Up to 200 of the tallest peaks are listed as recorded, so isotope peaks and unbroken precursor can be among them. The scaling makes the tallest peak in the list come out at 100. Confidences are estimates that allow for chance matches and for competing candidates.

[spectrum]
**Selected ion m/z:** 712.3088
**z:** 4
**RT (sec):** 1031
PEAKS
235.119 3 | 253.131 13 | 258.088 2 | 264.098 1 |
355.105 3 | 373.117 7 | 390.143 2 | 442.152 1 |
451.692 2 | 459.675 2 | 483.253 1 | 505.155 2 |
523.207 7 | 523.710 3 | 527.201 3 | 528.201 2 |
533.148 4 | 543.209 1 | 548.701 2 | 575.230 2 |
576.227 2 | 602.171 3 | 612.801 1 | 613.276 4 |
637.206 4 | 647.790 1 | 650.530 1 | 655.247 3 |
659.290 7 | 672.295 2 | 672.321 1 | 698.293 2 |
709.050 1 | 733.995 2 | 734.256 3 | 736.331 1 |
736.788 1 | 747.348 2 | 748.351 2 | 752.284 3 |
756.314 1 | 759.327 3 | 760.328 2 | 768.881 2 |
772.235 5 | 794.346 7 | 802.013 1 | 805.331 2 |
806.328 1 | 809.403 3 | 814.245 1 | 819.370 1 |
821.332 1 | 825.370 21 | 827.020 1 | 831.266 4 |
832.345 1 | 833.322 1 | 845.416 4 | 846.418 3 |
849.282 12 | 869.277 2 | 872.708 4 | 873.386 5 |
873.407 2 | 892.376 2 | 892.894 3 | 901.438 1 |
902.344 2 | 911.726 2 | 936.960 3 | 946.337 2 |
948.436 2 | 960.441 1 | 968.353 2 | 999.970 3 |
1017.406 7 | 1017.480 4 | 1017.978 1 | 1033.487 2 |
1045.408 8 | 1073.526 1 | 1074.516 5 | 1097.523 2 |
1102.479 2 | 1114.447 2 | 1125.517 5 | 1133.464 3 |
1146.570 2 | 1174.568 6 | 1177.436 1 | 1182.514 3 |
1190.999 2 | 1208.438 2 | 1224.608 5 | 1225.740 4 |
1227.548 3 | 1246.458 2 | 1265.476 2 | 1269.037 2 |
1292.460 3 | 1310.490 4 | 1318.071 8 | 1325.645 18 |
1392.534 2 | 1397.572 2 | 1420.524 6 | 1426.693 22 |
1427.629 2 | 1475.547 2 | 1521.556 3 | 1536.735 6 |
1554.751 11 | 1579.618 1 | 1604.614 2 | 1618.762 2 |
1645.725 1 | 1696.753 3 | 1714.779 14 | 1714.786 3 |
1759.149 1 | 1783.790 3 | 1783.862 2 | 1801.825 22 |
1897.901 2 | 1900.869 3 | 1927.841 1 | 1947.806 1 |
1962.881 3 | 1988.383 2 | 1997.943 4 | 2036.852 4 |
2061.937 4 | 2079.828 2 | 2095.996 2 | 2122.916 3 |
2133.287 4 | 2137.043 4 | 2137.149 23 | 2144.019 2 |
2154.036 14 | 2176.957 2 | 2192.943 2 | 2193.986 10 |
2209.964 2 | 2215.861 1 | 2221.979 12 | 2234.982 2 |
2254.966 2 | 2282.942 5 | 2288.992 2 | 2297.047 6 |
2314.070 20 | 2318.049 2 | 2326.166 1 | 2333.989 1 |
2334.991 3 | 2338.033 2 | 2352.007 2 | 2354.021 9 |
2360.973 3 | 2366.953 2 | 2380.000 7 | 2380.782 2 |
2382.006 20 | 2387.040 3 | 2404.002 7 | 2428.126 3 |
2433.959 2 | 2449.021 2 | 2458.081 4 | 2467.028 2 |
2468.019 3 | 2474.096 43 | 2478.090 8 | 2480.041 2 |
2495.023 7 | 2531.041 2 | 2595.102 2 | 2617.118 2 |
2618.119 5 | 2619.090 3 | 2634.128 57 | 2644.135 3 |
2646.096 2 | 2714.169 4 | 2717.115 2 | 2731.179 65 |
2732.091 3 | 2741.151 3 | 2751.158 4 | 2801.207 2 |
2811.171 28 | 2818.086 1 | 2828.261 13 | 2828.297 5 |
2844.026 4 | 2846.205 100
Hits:
1. DPC[+57.0215]C[+57.0215]C[+57.0215]RPVSC[+57.0215]QTTVC[+57.0215]RPVTC[+57.0215]VPH - confident
Modified residues: carbamidomethylation on C3, carbamidomethylation on C4, carbamidomethylation on C5, carbamidomethylation on C10, carbamidomethylation on C15 and carbamidomethylation on C20; Molecular formula: C112H184N38O37S6; Monoisotopic mass: 2845.2009 Da; Share of listed intensity explained: 57%; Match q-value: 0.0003; Stretches of unproven order: P17-V18, P22-H23
Annotation:
mz,ion
2846.205,parent
2731.179,y22
2634.128,y21
2474.096,y20
1426.693,y12
1801.825,y15
825.370,y20³⁺
2314.070,y19
1325.645,y11
2154.036,y18
1714.779,y14
253.131,y2
849.282,b6
1554.751,y13
1045.408,b8
373.117,b3
523.207,b8²⁺
2495.023,b20
659.290,y21⁴⁺
1017.406,a8
1420.524,b11
1536.735,y13-H2O
2297.047,y19-NH3
2618.119,y21-NH3 M+1
1125.517,y9
1224.608,y10
613.276,y5
2714.169,y22-NH3
831.266,b6-H2O
533.148,b4
1997.943,y17
235.119,y2-H2O
1900.869,y16
2468.019,a20 M+1
1292.460,b10
752.284,b12-H2O²⁺
2334.991,b19
1783.790,y15-H2O
355.105,b3-H2O
809.403,y7
1521.556,b12
734.256,internal PC[+57.0215]C[+57.0215]C[+57.0215]R
523.710,b8²⁺ M+1
892.894,y15-NH3²⁺
1696.753,y14-H2O
768.881,y13-H2O²⁺
1392.534,a11
2467.028,a20
946.337,b7
505.155,a4
1604.614,b13-H2O
2617.118,y21-NH3
390.143,internal C[+57.0215]QT
258.088,internal PC[+57.0215]
832.345,b20³⁺
612.801,y10²⁺
483.253,y8²⁺

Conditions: organism=Mus musculus. Digested with trypsin. Precursors were fragmented using CID; instrument: Q Exactive HF.